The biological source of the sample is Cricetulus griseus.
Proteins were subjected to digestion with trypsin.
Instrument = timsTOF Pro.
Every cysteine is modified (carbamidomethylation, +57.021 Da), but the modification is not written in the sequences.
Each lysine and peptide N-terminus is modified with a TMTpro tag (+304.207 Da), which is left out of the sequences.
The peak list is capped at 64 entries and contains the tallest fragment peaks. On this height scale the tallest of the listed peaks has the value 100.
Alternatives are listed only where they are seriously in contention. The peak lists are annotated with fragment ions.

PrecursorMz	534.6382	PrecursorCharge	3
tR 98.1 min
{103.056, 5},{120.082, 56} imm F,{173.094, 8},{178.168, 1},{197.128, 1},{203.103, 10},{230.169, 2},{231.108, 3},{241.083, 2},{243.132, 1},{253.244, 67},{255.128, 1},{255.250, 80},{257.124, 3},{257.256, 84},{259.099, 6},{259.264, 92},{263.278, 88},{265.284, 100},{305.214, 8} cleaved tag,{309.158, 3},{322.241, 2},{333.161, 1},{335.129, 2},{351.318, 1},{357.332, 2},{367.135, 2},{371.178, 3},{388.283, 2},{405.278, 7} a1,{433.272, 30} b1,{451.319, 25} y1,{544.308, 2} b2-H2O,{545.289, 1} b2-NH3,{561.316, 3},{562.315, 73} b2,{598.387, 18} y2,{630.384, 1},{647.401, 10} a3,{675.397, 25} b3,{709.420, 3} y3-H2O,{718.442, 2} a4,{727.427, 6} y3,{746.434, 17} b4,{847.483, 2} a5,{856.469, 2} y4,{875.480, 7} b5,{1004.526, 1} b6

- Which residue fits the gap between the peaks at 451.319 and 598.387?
  The distance between the peaks is 147.068, which fits the residue mass of phenylalanine (F), 147.068.

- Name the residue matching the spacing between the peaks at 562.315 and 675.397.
  The spacing of 113.082 matches leucine or isoleucine (L/I), whose residue mass is 113.084.

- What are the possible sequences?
  QEIAEEFK (0.99)